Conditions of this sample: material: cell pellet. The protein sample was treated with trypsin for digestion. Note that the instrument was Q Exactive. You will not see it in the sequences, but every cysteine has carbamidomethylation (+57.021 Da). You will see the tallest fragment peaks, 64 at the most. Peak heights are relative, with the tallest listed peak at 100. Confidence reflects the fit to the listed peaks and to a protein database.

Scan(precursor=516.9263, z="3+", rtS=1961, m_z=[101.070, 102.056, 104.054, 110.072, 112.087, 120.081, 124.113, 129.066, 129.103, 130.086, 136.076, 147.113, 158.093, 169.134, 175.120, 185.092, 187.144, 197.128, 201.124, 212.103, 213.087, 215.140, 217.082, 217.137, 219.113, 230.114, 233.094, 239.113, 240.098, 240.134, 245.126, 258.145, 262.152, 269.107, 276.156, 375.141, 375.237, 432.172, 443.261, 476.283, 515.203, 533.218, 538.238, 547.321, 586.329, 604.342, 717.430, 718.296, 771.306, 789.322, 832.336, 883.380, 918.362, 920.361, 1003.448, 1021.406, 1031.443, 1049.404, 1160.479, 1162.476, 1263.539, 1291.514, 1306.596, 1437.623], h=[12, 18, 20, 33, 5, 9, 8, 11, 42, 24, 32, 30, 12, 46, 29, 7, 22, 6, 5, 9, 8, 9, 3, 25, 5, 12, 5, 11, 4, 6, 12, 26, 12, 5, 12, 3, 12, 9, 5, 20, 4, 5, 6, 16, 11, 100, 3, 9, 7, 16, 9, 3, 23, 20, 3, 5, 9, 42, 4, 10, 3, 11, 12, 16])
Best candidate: YMHTANNLGATLSR
How sure: 99%
Runners-up: none close
Mods: none
Formula: C65H105N21O21S
Calculated mass: 1547.7515 Da
Error: +3.6 ppm
Share of listed intensity explained: 40%
Backbone bonds with an ion: 10 of 13
Precursor neutral mass: 1547.757 Da
Order not fixed by the main ion series: Y1-H3, A5-N6
Identified fragments: 175.12 (y1); 262.15 (y2); 375.24 (y3); 476.28 (y4); 547.32 (y5); 604.34 (y6); 717.43 (y7); 432.17 (b3); 533.22 (b4); 718.30 (b6); 832.34 (b7); 158.09 (y1-NH3); 245.13 (y2-NH3); 586.33 (y6-H2O); 515.20 (b4-H2O); 212.10 (int(GAT-H2O)); 230.11 (int(GAT)); 104.05 (imm(M)); 110.07 (imm(H)); 112.09 (imm(R-NH3)); 136.08 (imm(Y))